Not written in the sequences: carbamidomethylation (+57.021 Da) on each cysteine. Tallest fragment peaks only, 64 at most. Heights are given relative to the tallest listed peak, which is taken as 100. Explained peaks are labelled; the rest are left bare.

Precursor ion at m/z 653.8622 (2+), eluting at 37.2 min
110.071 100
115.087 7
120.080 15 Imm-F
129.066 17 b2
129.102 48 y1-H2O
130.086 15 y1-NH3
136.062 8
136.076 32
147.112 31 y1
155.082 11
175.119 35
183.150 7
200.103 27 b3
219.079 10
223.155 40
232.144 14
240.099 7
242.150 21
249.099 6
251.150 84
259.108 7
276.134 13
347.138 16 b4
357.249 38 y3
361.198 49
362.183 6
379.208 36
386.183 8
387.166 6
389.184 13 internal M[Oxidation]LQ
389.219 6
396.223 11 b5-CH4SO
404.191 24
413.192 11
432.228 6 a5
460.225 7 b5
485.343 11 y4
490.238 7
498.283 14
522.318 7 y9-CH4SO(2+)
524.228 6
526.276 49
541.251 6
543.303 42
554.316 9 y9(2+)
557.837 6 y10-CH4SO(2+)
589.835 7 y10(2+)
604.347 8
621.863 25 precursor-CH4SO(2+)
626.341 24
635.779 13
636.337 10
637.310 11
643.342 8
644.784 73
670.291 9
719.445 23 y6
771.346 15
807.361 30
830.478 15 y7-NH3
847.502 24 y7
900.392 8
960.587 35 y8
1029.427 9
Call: GAAM[Oxidation]LQSFKPIK
Match confidence: 99%
Error: -1.3 ppm
Matched intensity: 31%
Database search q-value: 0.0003
Observed mass: 1305.710 Da
Order taken from the database: G1-A2, S7-F8, P10-I11

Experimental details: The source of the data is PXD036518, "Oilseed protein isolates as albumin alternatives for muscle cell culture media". Sample conditions: organism: Brassica napus; material: rapeseed protein isolate; extract: alkaline extraction, acid precipitation, soluble at pH 7.2, ultrafiltration 3 kDa. Protein cleavage by trypsin. Recorded with HCD fragmentation (instrument: Orbitrap Exploris 480).